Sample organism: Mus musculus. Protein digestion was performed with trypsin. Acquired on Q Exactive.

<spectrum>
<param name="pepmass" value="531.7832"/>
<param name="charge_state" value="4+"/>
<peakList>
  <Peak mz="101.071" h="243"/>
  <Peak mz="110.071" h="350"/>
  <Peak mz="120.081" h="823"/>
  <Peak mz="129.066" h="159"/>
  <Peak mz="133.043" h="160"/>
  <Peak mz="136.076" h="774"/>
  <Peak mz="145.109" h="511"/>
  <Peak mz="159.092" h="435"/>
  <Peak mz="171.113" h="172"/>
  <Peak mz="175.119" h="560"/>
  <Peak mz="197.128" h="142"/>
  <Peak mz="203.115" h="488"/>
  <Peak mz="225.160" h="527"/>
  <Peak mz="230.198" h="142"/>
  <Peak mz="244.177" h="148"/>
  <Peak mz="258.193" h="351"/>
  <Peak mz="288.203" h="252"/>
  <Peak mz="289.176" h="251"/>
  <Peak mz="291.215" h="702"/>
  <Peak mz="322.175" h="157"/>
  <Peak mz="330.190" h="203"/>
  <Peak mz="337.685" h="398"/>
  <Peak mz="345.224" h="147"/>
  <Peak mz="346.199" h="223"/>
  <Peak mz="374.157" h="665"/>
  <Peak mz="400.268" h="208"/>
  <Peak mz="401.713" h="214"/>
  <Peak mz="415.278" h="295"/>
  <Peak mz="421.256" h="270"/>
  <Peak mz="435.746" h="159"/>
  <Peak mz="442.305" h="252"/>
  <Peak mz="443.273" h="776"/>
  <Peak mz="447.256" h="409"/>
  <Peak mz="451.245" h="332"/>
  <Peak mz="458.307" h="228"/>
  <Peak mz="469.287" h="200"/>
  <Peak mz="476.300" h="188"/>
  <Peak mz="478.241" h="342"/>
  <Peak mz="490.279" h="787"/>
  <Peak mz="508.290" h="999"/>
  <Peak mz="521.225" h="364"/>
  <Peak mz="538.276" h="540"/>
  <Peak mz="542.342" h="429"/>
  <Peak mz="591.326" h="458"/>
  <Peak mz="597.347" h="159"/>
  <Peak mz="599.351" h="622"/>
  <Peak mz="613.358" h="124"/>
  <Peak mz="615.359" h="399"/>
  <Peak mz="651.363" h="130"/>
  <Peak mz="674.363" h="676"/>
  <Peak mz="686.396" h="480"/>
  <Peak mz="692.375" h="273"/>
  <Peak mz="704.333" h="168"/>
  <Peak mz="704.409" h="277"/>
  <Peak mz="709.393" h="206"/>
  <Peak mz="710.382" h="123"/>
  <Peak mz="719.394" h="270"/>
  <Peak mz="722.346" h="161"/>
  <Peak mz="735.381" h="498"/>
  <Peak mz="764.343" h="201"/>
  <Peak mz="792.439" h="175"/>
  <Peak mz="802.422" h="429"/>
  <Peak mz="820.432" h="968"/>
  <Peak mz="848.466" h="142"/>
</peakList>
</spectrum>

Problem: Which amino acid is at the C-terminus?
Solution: K (lysine).

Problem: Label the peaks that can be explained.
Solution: 291.215 (y1), 451.245 (y2), 538.276 (y3), 651.363 (y4), 258.193 (b1), 400.268 (b3), 615.359 (b5), 686.396 (b6), 469.287 (b4-18), 597.347 (b5-18), 230.198 (a1), 101.071 (Imm-Q), 133.043 (Imm-C(cam)), 145.109 (cleaved tag)

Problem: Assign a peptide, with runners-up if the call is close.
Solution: [iTRAQ4plex]-IAASQAISALC[Carbamidomethyl]ENLSC[Carbamidomethyl]K[iTRAQ4plex]
ID confidence: 99%
Other possibilities: nothing close

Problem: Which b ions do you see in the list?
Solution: b1, b3, b5 and b6.

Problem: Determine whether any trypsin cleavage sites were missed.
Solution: There are none.

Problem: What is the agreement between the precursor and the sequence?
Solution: By calculation the m/z is 531.7812, which means an error of +3.7 ppm.